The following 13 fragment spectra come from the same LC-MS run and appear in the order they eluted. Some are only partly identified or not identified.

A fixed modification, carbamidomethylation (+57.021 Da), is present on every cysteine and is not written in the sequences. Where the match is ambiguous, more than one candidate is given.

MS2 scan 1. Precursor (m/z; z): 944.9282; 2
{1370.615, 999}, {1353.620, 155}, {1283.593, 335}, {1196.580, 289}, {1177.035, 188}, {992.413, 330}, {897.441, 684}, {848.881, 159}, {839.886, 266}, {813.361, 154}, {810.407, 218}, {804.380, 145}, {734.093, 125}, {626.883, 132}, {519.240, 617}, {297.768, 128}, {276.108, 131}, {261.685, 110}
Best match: RAPPESATSPDSSSPASASS, probability 90%
Modifications: none
Share of listed intensity explained: 70%
Bonds covered: 5 of 19
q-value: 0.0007
Protein match: Uncharacterized protein (MXAN_4293, Q1D4F5)
Organism: Myxococcus xanthus
Annotated peaks: 519.240 = y6, 992.413 = y11, 810.407 = b8, 897.441 = b9, 1283.593 = b13, 1370.615 = b14, 848.881 = b18++, 839.886 = b18-H2O++

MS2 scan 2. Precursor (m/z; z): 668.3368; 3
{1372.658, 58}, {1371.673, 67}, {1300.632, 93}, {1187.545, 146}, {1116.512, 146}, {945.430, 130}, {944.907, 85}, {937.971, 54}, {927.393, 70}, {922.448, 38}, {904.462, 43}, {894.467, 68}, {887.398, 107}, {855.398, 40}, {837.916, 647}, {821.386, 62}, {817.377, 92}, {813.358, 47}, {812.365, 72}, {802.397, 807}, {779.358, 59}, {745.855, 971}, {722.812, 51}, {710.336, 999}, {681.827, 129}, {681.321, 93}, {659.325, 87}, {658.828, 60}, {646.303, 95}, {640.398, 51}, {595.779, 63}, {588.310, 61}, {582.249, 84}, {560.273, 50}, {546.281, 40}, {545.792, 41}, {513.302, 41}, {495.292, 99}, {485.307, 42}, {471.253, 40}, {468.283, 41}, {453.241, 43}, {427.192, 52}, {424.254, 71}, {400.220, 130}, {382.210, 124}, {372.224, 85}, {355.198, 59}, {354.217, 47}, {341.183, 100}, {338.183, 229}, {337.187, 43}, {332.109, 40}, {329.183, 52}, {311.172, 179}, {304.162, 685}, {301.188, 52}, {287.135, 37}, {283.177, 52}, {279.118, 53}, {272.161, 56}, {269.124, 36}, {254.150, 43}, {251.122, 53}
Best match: GASLALAGATACSTRPVDER, probability 99%
Modifications: only the fixed ones
Share of listed intensity explained: 66%
Bonds covered: 10 of 19
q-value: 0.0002
Protein match: Molybdopterin oxidoreductase, iron-sulfur binding subunit (MXAN_6079, Q1CZF9)
Organism: Myxococcus xanthus
Annotated peaks: 304.162 = y2, 595.779 = y10++, 646.303 = y11++, 681.827 = y12++, 710.336 = y13++, 745.855 = y14++, 802.397 = y15++, 837.916 = y16++, 894.467 = y17++, 937.971 = y18++, 329.183 = b4, 400.220 = b5, 513.302 = b6, 287.135 = y2-NH3, 251.122 = y4-NH3++, 311.172 = b4-H2O, 382.210 = b5-H2O, 495.292 = b6-H2O, 1371.673 = b15-NH3, 301.188 = a4, 372.224 = a5, 485.307 = a6, 254.150 = internal-ASL-H2O, 272.161 = internal-ASL

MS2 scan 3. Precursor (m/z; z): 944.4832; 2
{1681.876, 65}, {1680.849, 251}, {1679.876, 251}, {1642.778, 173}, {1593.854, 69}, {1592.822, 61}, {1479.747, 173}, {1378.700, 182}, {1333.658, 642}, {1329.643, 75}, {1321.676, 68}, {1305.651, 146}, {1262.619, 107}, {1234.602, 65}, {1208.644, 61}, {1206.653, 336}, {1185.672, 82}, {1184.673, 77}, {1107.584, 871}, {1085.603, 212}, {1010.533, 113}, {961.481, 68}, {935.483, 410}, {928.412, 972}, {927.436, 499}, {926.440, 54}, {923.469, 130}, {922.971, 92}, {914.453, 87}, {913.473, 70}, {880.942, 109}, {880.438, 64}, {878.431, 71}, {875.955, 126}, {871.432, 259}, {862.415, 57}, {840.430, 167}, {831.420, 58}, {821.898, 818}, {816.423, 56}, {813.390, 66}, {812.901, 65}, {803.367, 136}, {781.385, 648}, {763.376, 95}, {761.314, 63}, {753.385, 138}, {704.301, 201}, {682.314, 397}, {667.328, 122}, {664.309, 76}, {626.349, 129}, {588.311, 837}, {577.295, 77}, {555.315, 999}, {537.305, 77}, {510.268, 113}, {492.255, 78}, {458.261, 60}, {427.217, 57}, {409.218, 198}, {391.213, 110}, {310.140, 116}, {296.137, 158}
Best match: unassigned

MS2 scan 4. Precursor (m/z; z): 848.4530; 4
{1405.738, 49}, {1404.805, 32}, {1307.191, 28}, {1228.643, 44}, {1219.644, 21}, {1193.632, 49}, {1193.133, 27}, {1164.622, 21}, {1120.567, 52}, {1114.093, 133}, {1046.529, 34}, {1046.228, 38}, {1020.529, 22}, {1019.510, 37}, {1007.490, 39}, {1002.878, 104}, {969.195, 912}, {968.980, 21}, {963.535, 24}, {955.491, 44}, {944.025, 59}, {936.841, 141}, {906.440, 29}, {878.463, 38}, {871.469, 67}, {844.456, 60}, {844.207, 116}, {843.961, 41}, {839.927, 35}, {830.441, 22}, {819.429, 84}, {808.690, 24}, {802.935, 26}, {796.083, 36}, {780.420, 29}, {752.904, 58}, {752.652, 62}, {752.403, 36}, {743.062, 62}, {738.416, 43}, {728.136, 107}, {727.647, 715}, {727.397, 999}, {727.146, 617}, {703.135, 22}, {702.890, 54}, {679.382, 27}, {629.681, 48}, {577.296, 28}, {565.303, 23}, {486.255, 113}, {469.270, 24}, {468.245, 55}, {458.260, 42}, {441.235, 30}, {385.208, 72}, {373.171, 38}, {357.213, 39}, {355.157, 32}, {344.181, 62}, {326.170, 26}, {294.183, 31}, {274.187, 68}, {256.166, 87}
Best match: AALETPPVGVAGTPGGEPGKEAPLPK(me)PAESAPEVR, probability 35%
Annotated peaks: 274.187 = y2, 955.491 = y9, 1404.805 = y13, 702.890 = y13++, 738.416 = y14++, 802.935 = y15++, 944.025 = y18++, 629.681 = y18+++, 1114.093 = y22++, 743.062 = y22+++, 1193.133 = y24++, 1228.643 = y25++, 819.429 = y25+++, 871.469 = y27+++, 936.841 = y29+++, 969.195 = y30+++, 1002.878 = y31+++, 256.166 = b3, 385.208 = b4, 486.255 = b5, 1164.622 = b13, 1219.644 = y25-H2O++, 468.245 = b5-H2O, 565.303 = b6-H2O, 357.213 = a4, 458.260 = a5, 843.961 = precursor-H2O++++, 844.207 = precursor-NH3++++, 294.183 = internal-PPV, 326.170 = internal-PEV, 344.181 = internal-LET, 441.235 = internal-LETP, 844.456 = precursor-NH3++++ 13C, 1193.632 = y24++ 13C

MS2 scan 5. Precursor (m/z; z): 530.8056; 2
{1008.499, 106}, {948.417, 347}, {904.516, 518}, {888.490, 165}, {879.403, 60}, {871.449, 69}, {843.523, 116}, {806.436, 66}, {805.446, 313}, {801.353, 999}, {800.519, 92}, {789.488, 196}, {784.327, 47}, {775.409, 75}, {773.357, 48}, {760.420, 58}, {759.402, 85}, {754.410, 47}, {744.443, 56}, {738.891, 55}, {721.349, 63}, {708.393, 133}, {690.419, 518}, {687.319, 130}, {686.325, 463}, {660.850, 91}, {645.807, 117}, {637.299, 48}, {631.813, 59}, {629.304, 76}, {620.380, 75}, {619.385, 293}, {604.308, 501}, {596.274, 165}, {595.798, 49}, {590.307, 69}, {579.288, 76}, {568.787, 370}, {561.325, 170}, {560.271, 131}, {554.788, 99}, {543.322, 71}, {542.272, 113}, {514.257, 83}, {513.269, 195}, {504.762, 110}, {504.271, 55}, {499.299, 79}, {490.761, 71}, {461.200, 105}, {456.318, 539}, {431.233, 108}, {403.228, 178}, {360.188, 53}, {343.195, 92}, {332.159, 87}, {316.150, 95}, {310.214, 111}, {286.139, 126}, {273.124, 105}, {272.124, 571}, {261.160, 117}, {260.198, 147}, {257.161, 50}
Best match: GVDVAYPVLK, probability 99%
Modifications: none
Share of listed intensity explained: 30%
Bonds covered: 6 of 9
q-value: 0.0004
Protein match: Uncharacterized protein TP-0789 domain-containing protein (MXAN_2427, Q1D9M6)
Organism: Myxococcus xanthus
Annotated peaks: 260.198 = y2, 456.318 = y4, 619.385 = y5, 690.419 = y6, 789.488 = y7, 904.516 = y8, 272.124 = b3, 286.139 = internal-DVA, 310.214 = internal-PVL, 332.159 = internal-AYP

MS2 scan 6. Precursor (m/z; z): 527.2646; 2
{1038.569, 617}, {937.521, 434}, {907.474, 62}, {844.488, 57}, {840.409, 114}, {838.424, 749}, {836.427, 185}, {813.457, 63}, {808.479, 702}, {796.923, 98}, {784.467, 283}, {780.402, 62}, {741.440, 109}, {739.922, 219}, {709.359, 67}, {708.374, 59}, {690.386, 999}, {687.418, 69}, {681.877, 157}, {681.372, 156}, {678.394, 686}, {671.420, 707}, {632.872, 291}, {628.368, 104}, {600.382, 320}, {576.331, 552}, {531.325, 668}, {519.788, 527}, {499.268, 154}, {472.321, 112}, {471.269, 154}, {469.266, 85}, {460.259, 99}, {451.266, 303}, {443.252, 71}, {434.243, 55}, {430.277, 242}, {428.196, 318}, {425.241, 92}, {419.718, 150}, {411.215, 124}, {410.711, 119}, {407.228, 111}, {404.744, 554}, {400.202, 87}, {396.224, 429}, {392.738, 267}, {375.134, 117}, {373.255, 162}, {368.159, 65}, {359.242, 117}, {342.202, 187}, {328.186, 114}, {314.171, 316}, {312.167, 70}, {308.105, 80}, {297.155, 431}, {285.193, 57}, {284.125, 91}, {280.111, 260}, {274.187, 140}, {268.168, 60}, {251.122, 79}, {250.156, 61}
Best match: DVCFTAALR via the M+1 peak, probability 99%
Modifications: only the fixed ones
Share of listed intensity explained: 20%
Bonds covered: 5 of 8
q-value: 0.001
Protein match: Polyketide synthase type I (MXAN_4529, Q1D3S6)
Organism: Myxococcus xanthus
Annotated peaks: 359.242 = y3, 430.277 = y4, 531.325 = y5, 678.394 = y6, 838.424 = y7, 419.718 = y7++, 375.134 = b3, 410.711 = y7-H2O++, 411.215 = y7-H2O++ 13C

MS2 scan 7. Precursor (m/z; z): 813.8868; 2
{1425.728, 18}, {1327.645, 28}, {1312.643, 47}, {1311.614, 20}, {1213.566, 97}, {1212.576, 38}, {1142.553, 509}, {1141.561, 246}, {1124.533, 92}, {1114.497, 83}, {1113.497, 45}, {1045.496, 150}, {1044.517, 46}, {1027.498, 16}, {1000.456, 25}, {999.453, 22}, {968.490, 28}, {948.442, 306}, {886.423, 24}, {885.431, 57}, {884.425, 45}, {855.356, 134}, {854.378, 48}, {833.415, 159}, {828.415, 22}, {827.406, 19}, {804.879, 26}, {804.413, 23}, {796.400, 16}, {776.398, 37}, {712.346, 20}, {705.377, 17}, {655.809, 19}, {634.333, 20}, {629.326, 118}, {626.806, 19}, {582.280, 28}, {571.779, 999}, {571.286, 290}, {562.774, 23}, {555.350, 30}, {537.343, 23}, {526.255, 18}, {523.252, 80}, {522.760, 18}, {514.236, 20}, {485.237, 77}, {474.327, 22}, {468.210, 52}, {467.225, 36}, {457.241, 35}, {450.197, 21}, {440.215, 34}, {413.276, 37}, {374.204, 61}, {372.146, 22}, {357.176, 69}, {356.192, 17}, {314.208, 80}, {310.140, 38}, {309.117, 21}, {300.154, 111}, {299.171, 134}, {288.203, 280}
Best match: GELGQPPN(deam)GFPEDLR, probability 90%
Modifications: deamidation on N8
Share of listed intensity explained: 65%
Bonds covered: 9 of 14
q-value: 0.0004
Protein match: Pyruvate carboxylase (pyc, Q1D5L2)
Organism: Myxococcus xanthus
Annotated peaks: 288.203 = y2, 629.326 = y5, 776.398 = y6, 833.415 = y7, 948.442 = y8, 1045.496 = y9, 523.252 = y9++, 1142.553 = y10, 571.779 = y10++, 1327.645 = y12, 300.154 = b3, 357.176 = b4, 485.237 = b5, 1027.498 = y9-H2O, 1124.533 = y10-H2O, 562.774 = y10-H2O++, 626.806 = y11-H2O++, 655.809 = y12-NH3++, 712.346 = y13-NH3++, 467.225 = b5-H2O, 468.210 = b5-NH3, 457.241 = a5, 804.879 = precursor-H2O++, 299.171 = internal-LGQ, 310.140 = internal-PPN(deam)

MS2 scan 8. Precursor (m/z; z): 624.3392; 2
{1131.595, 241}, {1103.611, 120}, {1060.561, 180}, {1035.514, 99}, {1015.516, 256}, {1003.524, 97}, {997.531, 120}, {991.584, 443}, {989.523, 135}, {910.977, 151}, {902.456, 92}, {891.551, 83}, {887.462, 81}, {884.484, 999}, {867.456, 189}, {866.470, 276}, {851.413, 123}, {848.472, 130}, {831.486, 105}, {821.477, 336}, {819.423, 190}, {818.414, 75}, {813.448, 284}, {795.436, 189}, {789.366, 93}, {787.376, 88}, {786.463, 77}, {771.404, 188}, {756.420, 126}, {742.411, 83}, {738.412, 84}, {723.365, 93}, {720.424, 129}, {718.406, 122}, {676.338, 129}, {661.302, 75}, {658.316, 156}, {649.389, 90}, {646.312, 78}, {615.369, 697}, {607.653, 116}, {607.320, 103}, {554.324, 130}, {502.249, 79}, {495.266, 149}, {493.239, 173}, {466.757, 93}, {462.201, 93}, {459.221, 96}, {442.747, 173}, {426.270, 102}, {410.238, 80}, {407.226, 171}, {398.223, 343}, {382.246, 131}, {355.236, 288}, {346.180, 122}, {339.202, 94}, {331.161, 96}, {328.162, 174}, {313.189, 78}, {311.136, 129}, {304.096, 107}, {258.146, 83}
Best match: LIQAQSTAAMLT, probability 99%
Modifications: none
Share of listed intensity explained: 34%
Bonds covered: 8 of 11
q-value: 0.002
Protein match: Dihydrolipoyllysine-residue succinyltransferase component of 2-oxoglutarate dehydrogenase complex (sucB, Q1CZK2)
Organism: Myxococcus xanthus
Annotated peaks: 607.320 = y6, 355.236 = b3, 426.270 = b4, 554.324 = b5, 742.411 = b7, 813.448 = b8, 884.484 = b9, 1015.516 = b10, 346.180 = y3-H2O, 676.338 = y7-H2O, 795.436 = b8-H2O, 866.470 = b9-H2O, 867.456 = b9-NH3, 997.531 = b10-H2O, 313.189 = internal-IQA, 328.162 = internal-QAQ, 331.161 = internal-STAA

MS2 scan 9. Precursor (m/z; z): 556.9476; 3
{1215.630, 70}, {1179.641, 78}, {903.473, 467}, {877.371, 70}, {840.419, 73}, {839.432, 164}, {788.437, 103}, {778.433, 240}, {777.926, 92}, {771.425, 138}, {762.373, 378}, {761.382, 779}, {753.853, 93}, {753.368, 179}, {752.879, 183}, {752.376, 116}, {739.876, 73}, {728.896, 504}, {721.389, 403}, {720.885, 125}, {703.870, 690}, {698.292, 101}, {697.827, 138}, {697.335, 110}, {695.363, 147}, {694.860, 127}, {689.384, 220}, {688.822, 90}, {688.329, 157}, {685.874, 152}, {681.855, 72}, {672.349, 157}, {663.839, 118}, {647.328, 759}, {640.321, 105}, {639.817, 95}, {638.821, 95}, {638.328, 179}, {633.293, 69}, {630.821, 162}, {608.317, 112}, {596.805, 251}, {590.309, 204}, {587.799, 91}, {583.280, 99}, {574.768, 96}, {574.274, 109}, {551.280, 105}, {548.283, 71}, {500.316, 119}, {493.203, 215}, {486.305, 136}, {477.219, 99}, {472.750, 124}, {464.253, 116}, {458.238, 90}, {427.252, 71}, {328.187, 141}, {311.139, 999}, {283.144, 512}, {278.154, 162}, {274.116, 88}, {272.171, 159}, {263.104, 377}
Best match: FDITGVAQDLAPQKK and a calcium ion in place of two protons (+37.947 Da), position not fixed by the fragments, probability 40%
Annotated peaks: 500.316 = y4, 596.805 = y11++, 647.328 = y12++, 703.870 = y13++, 761.382 = y14++, 263.104 = b2, 587.799 = y11-H2O++, 638.328 = y12-H2O++, 638.821 = y12-NH3++, 694.860 = y13-H2O++, 695.363 = y13-NH3++, 752.376 = y14-H2O++, 752.879 = y14-NH3++

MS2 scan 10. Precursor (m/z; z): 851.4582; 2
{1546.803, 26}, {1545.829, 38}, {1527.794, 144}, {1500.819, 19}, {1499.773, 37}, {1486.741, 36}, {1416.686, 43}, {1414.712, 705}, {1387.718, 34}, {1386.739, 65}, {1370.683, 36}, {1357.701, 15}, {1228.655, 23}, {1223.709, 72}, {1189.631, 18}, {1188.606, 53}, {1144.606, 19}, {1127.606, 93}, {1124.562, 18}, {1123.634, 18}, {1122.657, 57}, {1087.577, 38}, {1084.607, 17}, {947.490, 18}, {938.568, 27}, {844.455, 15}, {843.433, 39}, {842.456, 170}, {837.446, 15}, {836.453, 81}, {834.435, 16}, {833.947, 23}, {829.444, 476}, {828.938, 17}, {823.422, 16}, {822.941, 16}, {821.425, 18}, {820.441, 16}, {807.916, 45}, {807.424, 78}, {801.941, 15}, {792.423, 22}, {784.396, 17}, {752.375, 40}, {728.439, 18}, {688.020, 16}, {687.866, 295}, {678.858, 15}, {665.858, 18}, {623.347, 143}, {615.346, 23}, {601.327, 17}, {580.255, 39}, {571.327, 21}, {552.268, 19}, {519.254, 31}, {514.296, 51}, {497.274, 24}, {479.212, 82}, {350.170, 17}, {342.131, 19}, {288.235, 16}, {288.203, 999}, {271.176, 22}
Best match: VVEETPSPILTPELR, carrying a sodium ion in place of a proton (+21.982 Da) at an undetermined site, probability 90%
Protein match: Propionyl-CoA carboxylase, alpha subunit (pccA, Q1DDA2)
Organism: Myxococcus xanthus
Annotated peaks: 288.203 = y2, 514.296 = y4, 615.346 = y5, 728.439 = y6, 938.568 = y8, 1122.657 = y10, 1223.709 = y11, 752.375 = y13++, 350.170 = b3, 479.212 = b4, 580.255 = b5, 1087.577 = b10, 1188.606 = b11, 1414.712 = b13, 1527.794 = b14, 271.176 = y2-NH3, 497.274 = y4-NH3, 1486.741 = y13-NH3, 552.268 = a5, 842.456 = precursor-H2O++

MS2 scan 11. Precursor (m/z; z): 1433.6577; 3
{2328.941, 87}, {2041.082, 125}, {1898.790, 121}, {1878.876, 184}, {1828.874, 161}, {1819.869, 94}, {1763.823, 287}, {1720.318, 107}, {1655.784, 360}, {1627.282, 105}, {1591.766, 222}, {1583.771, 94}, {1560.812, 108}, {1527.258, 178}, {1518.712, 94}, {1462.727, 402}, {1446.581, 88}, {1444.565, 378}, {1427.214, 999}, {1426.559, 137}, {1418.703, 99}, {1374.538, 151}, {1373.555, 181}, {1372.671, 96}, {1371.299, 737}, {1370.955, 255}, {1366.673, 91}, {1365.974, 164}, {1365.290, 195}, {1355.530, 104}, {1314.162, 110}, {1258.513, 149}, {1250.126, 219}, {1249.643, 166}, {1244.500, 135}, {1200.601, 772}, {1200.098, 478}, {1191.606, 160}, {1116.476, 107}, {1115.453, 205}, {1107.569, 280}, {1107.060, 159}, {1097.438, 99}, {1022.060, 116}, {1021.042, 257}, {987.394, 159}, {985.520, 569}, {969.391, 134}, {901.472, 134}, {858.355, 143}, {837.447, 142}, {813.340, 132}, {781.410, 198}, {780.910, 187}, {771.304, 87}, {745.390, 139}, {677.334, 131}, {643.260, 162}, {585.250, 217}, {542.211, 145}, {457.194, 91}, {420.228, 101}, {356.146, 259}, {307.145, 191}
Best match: DAPEETQSEGAEEAPEEVGEGDAPAQLAQSELNKIEQICK via the M+2 peak, probability 99%
Modifications: only the fixed ones
Share of listed intensity explained: 76%
Bonds covered: 23 of 39
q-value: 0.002
Protein match: RNA polymerase sigma factor RpoD (rpoD, P17531)
Organism: Myxococcus xanthus
Annotated peaks: 307.145 = y2, 420.228 = y3, 677.334 = y5, 745.390 = y12++, 1560.812 = y13, 780.910 = y13++, 837.447 = y14++, 901.472 = y15++, 985.520 = y17++, 2041.082 = y18, 1021.042 = y18++, 1107.060 = y20++, 1200.098 = y22++, 1249.643 = y23++, 1314.162 = y24++, 1427.214 = y26++, 1462.727 = y27++, 1527.258 = y28++, 1591.766 = y29++, 1627.282 = y30++, 1655.784 = y31++, 1720.318 = y32++, 1763.823 = y33++, 542.211 = b5, 643.260 = b6, 771.304 = b7, 858.355 = b8, 987.394 = b9, 1115.453 = b11, 1244.500 = b12, 1373.555 = b13, 1444.565 = b14, 1898.790 = b18, 1191.606 = y22-NH3++, 1418.703 = y26-NH3++, 1518.712 = y28-NH3++, 969.391 = b9-H2O, 1097.438 = b11-H2O, 1355.530 = b13-H2O, 1426.559 = b14-H2O, 356.146 = internal-PEE, 457.194 = internal-PEET, 585.250 = internal-PEETQ, 781.410 = y13++ 13C, 1107.569 = y20++ 13C, 1200.601 = y22++ 13C

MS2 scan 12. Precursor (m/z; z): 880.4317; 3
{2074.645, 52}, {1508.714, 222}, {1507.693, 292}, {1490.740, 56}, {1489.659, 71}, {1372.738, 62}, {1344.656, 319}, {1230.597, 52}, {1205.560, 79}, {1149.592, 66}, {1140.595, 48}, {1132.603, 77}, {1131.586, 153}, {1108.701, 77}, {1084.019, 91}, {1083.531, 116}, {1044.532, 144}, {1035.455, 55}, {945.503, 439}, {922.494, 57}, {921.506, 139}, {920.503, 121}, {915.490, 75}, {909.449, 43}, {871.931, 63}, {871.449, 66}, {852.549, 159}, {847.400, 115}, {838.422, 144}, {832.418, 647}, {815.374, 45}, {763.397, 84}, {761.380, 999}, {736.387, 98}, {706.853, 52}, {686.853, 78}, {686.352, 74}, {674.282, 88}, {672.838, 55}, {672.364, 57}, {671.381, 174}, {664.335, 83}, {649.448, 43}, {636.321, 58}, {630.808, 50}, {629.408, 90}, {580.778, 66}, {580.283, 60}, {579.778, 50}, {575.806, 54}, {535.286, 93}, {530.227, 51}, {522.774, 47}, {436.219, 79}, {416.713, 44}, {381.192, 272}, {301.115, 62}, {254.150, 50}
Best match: VPLPTYPFEGQDYWLAPEVSSSR via the M+1 peak, probability 98%
Modifications: none
Share of listed intensity explained: 55%
Bonds covered: 11 of 22
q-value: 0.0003
Protein match: Polyketide synthase type I (MXAN_3620, Q1D6B6)
Organism: Myxococcus xanthus
Annotated peaks: 436.219 = y4, 535.286 = y5, 664.335 = y6, 761.380 = y7, 381.192 = y7++, 832.418 = y8, 416.713 = y8++, 945.503 = y9, 1131.586 = y10, 671.381 = b6, 915.490 = b8, 1044.532 = b9, 1344.656 = b12, 1507.693 = b13, 301.115 = internal-GQD, 674.282 = internal-PFEGQD

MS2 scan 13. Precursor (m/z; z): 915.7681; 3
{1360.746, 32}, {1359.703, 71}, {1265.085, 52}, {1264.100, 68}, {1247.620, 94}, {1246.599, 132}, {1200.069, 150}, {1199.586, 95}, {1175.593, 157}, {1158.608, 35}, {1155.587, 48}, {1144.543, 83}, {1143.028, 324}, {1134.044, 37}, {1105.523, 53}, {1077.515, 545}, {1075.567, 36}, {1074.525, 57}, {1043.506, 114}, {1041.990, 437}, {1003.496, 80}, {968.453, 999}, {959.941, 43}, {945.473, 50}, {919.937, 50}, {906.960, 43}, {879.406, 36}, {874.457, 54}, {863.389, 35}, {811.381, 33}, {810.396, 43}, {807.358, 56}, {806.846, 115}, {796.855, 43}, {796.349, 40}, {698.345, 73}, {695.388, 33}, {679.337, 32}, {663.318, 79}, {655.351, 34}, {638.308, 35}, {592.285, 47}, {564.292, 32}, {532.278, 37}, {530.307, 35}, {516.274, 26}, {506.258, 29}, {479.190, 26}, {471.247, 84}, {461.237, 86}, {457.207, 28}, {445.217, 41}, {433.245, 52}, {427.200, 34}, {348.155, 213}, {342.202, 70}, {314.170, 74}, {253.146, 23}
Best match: FAELMAFPIIPCDLCGTQENLQR and a sodium ion in place of a proton (+21.982 Da), position not fixed by the fragments, probability 90%
Protein match: tRNA-cytidine(32) 2-sulfurtransferase (ttcA, Q1CZQ8)
Organism: Myxococcus xanthus
Annotated peaks: 530.307 = y4, 945.473 = y8, 1105.523 = y9, 806.846 = y13++, 863.389 = y14++, 919.937 = y15++, 968.453 = y16++, 1041.990 = y17++, 1077.515 = y18++, 1143.028 = y19++, 1199.586 = y20++, 1264.100 = y21++, 348.155 = b3, 461.237 = b4, 592.285 = b5, 663.318 = b6, 810.396 = b7, 959.941 = y16-NH3++, 1134.044 = y19-H2O++, 433.245 = a4, 314.170 = internal-AEL

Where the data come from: The sample material stems from Myxococcus xanthus DK 1622. The sample: strain: DK1622 background; material: cells. For digestion, trypsin was used. Acquisition: HCD on Orbitrap Exploris 480.